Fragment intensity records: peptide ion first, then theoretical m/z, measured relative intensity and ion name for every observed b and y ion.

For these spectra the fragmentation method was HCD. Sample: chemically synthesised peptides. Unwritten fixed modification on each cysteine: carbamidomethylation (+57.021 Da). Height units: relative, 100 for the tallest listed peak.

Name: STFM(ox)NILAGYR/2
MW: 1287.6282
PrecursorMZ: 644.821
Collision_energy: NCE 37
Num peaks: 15
175.119 24 y1
189.087 11 b2
336.155 5 b3
338.182 5 y2
395.204 29 y3
466.241 55 y4
483.191 5 b4
579.325 100 y5
597.234 2 b5
601.305 3 y10++
692.409 30 y6
710.318 2 b6
806.452 69 y7
953.487 13 y8
1100.556 4 y9

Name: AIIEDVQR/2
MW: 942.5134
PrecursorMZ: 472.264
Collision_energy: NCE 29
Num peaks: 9
175.119 6 y1
185.128 35 b2
298.213 4 b3
303.178 4 y2
380.203 11 y6++
402.246 17 y3
517.273 36 y4
646.315 66 y5
759.400 100 y6

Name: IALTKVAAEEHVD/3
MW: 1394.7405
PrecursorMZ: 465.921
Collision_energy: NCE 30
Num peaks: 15
134.045 15 y1
185.128 74 b2
233.113 15 y2
298.213 3 b3
370.172 27 y3
499.251 27 y9++
549.775 43 y10++
582.325 5 b11++
606.317 57 y11++
641.836 100 y12++
699.294 29 y6
770.332 70 y7
869.400 53 y8
997.495 10 y9
1098.543 9 y10